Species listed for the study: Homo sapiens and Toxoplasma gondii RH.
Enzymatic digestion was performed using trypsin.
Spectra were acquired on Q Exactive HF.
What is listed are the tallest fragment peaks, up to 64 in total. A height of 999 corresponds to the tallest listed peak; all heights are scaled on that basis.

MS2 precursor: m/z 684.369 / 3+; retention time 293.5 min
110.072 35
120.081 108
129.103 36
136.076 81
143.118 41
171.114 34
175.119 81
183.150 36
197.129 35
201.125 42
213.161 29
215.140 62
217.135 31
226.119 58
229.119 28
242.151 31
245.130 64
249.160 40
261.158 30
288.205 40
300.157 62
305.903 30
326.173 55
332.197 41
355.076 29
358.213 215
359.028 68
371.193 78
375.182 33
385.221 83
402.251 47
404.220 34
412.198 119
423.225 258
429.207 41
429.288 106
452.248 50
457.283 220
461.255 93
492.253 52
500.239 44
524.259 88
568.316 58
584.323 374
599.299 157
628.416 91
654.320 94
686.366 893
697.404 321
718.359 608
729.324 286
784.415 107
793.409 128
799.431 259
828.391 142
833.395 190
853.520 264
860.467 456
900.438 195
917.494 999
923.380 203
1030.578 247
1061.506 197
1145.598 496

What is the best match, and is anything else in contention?
VAEAVEPPIDLGYIYVFR
Assignment confidence: 99%

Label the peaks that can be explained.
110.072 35 ?
120.081 108 imm(F)
129.103 36 ?
136.076 81 imm(Y)
143.118 41 a2
171.114 34 b2
175.119 81 y1
183.150 36 ?
197.129 35 ?
201.125 42 ?
213.161 29 ?
215.140 62 ?
217.135 31 ?
226.119 58 ?
229.119 28 ?
242.151 31 ?
245.130 64 ?
249.160 40 ?
261.158 30 ?
288.205 40 ?
300.157 62 b3
305.903 30 ?
326.173 55 int(VEP)
332.197 41 ?
355.076 29 ?
358.213 215 ?
359.028 68 ?
371.193 78 b4
375.182 33 ?
385.221 83 ?
402.251 47 ?
404.220 34 ?
412.198 119 ?
423.225 258 int(VEPP)
429.207 41 ?
429.288 106 ?
452.248 50 b5-H2O
457.283 220 ?
461.255 93 ?
492.253 52 ?
500.239 44 ?
524.259 88 ?
568.316 58 ?
584.323 374 y4
599.299 157 b6
628.416 91 ?
654.320 94 ?
686.366 893 ?
697.404 321 y5
718.359 608 ?
729.324 286 ?
784.415 107 ?
793.409 128 b8
799.431 259 ?
828.391 142 ?
833.395 190 ?
853.520 264 ?
860.467 456 y6
900.438 195 ?
917.494 999 y7
923.380 203 ?
1030.578 247 y8
1061.506 197 ?
1145.598 496 y9